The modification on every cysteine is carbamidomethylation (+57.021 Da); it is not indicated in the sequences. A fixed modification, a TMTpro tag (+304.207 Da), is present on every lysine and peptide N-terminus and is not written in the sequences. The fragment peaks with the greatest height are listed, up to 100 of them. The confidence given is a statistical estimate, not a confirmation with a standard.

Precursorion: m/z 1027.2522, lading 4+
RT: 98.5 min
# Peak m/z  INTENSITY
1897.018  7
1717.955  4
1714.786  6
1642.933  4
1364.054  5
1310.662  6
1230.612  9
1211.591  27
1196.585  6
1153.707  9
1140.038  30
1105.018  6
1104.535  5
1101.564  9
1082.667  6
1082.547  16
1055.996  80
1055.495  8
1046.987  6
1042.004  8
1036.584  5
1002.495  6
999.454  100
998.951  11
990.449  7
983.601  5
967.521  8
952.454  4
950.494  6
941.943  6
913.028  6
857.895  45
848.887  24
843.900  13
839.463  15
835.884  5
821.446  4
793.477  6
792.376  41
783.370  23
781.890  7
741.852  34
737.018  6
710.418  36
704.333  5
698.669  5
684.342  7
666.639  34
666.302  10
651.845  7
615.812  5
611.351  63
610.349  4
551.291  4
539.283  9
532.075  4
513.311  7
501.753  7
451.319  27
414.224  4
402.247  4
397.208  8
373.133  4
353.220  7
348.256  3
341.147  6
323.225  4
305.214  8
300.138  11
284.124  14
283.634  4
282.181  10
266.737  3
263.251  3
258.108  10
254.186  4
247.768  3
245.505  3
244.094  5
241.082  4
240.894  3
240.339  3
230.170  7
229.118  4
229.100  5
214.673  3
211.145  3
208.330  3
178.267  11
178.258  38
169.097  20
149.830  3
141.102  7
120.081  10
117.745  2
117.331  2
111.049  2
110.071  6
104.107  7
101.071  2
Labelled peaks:
Imm-Q	101.071
Imm-H	110.071
Imm-F	120.081
int(PA-28)	141.102
int(PA)	169.097
int(LP)	211.145
int(MP)	229.100
int(EV)	229.118
int(DQ)	244.094
int(QE)	258.108
int(LPA)	282.181
int(PAD)	284.124
int(MPA)	300.138
intact tag	305.214
a1	348.256
int(PAIA)	353.220
int(EDQ)	373.133
int(PADL)	397.208
y1	451.319
b6^2	501.753
b2	513.311
int(PAIAAD)	539.283
b7^2	551.291
y2	611.351
b8^2	615.812
b15^3	666.639
b9^2	684.342
b16^3	704.333
y3	710.418
b10^2	741.852
b11-18^2	783.370
b11^2	792.376
y4-18	821.446
y4	839.463
b12-18^2	848.887
b12^2	857.895
b14^2	941.943
y5-17	950.494
y5	967.521
b15-18^2	990.449
b15^2	999.454
b6	1002.495
b16-18^2	1046.987
b16^2	1055.996
y6	1082.547
b7	1101.564
b18^2	1140.038
b19^2	1196.585
y7	1211.591
b8	1230.612
y8	1310.662
b12	1714.786
Candidate peptides: {"AHCLSEVEHDTMPADLPAIAADFVEDQEVCK": "very strong"}
Modifications: only the fixed ones
Chemical formula: C164[13C]14H279N41[15N]4O59S3
Precursor mass error: +1.7 ppm
Explained intensity: 75%
Order not fixed by the main ion series: A1-H2, C3-E6, P13-A14, P17-A18, A20-F23

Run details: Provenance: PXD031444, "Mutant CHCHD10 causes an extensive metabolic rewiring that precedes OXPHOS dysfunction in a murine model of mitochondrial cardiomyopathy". Material from Mus musculus was analysed. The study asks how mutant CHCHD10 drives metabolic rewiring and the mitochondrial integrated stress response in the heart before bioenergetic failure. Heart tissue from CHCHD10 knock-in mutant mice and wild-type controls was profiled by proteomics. Proteolysis: trypsin. The fragmentation method was HCD, and the measurements were made on Orbitrap Fusion Lumos.